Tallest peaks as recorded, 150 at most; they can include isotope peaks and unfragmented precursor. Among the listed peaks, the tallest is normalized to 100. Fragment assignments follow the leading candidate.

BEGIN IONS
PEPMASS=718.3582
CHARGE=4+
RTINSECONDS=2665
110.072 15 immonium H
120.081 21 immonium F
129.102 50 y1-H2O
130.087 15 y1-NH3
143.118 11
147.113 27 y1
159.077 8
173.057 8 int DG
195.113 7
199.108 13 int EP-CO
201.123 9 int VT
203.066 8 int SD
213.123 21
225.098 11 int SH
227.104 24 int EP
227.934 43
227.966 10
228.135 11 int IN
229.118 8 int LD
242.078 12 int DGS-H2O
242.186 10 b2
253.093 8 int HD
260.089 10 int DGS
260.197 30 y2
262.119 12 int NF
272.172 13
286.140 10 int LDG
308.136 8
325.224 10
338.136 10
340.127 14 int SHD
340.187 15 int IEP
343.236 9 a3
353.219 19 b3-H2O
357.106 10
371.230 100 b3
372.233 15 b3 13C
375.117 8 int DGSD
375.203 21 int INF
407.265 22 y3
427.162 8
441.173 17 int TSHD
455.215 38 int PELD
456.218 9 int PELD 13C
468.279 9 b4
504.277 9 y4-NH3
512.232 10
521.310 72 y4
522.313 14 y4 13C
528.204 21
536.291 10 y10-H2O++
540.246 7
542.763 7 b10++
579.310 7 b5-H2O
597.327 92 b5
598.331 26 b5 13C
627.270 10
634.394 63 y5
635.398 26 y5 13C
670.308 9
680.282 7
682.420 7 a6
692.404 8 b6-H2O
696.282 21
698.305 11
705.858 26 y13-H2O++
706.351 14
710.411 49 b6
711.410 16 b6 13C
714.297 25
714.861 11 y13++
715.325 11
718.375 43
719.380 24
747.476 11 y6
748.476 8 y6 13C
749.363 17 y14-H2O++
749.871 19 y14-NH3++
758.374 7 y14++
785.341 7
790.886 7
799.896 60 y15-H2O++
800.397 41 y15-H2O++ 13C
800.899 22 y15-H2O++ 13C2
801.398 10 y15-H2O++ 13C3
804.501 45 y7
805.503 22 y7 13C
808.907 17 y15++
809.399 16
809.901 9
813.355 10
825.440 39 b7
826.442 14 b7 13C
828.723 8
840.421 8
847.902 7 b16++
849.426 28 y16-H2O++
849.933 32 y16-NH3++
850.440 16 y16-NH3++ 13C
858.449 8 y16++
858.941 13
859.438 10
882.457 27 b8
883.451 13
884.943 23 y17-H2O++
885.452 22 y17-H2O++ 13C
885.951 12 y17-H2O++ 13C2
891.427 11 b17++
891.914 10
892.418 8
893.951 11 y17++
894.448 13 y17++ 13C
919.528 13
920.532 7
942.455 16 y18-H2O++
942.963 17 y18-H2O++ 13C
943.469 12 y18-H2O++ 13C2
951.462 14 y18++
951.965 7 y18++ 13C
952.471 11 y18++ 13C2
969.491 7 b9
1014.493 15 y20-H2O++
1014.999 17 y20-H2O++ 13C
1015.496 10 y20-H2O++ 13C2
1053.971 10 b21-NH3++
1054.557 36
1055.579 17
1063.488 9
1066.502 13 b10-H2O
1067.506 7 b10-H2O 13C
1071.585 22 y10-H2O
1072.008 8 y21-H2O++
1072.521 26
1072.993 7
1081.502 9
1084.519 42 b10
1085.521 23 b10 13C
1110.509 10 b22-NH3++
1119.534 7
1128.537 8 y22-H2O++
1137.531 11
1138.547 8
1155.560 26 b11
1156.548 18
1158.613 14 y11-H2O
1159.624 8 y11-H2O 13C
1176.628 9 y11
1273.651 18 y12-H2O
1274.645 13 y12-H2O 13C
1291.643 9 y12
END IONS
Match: KIEPELDGSDAVTSHDSSTN(-17.03)GLINFIK (70%); other (30%)

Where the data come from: The study covers Mus musculus and Heterocephalus glaber. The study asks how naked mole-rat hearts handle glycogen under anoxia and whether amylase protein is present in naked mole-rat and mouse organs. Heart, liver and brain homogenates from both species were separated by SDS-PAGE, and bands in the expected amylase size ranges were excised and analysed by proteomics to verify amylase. Sample conditions: extract: in-gel tryptic digest. Digestion protease: trypsin. The instrument was Orbitrap Exploris 480, and the fragmentation method was HCD.